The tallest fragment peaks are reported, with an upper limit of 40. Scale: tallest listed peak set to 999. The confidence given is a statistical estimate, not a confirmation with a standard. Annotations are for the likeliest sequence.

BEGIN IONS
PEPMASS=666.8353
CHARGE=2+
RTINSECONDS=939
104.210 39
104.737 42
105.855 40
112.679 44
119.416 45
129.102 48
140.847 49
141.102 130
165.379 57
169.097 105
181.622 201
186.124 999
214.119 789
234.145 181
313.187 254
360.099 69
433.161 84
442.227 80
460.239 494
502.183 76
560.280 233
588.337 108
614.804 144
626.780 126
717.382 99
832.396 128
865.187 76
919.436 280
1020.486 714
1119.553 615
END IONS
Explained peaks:
* 234.145 = y2
* 460.239 = y4
* 588.337 = y5
* 717.382 = y6
* 919.436 = y8
* 1020.486 = y9
* 1119.553 = y10
* 560.280 = y10++
* 214.119 = b2
* 313.187 = b3
* 129.102 = y1-H2O
* 442.227 = y4-H2O
* 186.124 = a2
Possible identities:
#1 NVVTSDEKPESK, 0.99
Modified residues: none | Elemental formula: C55H93N15O23 | Theoretical neutral mass: 1331.6569 Da | Mass error: -0.6 ppm | Bond coverage: 7 of 11 | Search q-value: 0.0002 | Observed mass: 1331.656 Da | Order not fixed by the main ion series: N1-V2, S5-D6, P9-E10, S11-K12

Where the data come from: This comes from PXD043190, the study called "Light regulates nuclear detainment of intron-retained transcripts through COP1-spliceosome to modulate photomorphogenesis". The sample under study is from Arabidopsis thaliana. Immunoprecipitation of tagged DCS proteins, on-bead Lys-C/trypsin digestion, StageTip cleanup; Easy-nLC 1200 with a 35 cm C18 column, 75 min gradient; Orbitrap Eclipse DDA with HCD fragmentation and ion-trap MS2. Experimental condition: genotype: DCS3 overexpression (HA tag); treatment: immunoprecipitation bait DCS3 (HA tag). The sample was digested using trypsin. Peptide fragmentation: HCD.